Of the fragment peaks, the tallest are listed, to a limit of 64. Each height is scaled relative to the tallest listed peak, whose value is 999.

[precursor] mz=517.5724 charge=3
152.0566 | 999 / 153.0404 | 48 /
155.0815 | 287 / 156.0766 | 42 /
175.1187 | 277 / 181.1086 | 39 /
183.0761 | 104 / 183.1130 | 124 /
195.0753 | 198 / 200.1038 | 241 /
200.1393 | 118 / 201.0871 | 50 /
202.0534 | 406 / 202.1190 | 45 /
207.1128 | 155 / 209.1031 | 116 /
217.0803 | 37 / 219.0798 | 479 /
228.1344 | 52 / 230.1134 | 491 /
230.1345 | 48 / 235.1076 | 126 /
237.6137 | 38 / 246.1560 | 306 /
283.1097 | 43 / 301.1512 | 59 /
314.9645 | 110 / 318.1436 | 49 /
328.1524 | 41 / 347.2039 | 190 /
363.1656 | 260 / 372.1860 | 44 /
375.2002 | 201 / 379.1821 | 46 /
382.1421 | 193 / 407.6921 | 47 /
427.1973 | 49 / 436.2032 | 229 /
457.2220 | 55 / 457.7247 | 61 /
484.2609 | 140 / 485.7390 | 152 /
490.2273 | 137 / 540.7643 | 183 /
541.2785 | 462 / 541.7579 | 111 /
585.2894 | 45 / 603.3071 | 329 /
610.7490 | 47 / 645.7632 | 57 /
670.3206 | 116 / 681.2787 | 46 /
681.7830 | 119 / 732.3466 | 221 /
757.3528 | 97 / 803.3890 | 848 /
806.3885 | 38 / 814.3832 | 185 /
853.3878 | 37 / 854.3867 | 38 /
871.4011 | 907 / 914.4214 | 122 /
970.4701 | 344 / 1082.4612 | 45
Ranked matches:
1. AM(ox)YAQVGGSEGHTAR, probability 99%
Monoisotopic mass: 1549.6943 Da
Share of listed intensity explained: 45%
Cleavages seen: 12 of 14
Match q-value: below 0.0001
Protein match: CBS domain protein (SPO1631, Q5LSY3)
Location: 268-282
Protein's organism: Ruegeria pomeroyi
Observed mass: 1549.695 Da
Order not fixed by the main ion series: A1-M2, A4-Q5
Interpreted peaks:
175.1187,y1+
246.1560,y2+
347.2039,y3+
484.2609,y4+
541.2785,y5+
670.3206,y6+
757.3528,y7+
379.1821,y7++
814.3832,y8+
407.6921,y8++
871.4011,y9+
436.2032,y9++
970.4701,y10+
485.7390,y10++
585.2894,y12++
219.0798,b2+
382.1421,b3+
853.3878,y9-H2O+
427.1973,y9-H2O++
540.7643,y11-H2O++
155.0815,b2-CH4SO+
318.1436,b3-CH4SO+
363.1656,YAQ internal
854.3867,y9-H2O+ isotope
Further peaks fit a co-eluting peptide: TQAEIDEAR/2 at m/z 516.75, with b2+ 230.1134, b3+ 301.1512, y3+ 375.2002, y4+ 490.2273, y5+ 603.3071, y6+ 732.3466, y7+ 803.3890

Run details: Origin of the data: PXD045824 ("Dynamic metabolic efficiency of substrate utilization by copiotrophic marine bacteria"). The study's record names Alteromonas macleodii and Ruegeria pomeroyi DSS-3. Sample details: strain: DSS-3; material: cells; medium: glucose + acetate. Proteins were cut into peptides with trypsin. Which instrument? Orbitrap Fusion.